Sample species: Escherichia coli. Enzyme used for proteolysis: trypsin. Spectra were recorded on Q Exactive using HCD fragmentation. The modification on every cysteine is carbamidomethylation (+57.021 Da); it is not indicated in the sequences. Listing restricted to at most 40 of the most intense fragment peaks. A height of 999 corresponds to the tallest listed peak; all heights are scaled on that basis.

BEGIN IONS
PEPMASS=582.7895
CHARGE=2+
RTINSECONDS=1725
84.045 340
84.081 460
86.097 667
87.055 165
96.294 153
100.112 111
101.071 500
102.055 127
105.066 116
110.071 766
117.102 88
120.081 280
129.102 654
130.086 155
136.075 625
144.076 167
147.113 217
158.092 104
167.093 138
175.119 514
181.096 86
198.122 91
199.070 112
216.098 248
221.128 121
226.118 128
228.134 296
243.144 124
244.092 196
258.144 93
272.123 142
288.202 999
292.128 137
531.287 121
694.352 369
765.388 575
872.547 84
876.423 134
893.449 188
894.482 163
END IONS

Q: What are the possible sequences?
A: GDVQAYQDIR
Match probability: 90%

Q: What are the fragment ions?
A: [(84.045, "immonium Q-NH3"), (86.097, "immonium L/I"), (101.071, "immonium Q"), (136.075, "immonium Y"), (158.092, "y1-NH3"), (175.119, "y1"), (216.098, "QD-CO internal"), (228.134, "VQ internal"), (244.092, "QD internal"), (272.123, "b3"), (288.202, "y2"), (292.128, "YQ internal"), (531.287, "y4"), (694.352, "y5"), (765.388, "y6"), (876.423, "y7-NH3"), (893.449, "y7")]

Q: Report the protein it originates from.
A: Trehalose-6-phosphate synthase (otsA, Q8XCE7), residues 302 to 311.

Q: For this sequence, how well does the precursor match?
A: The theoretical m/z is 582.7858, which gives an error of +6.3 ppm.

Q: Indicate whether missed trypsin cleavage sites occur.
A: None were missed.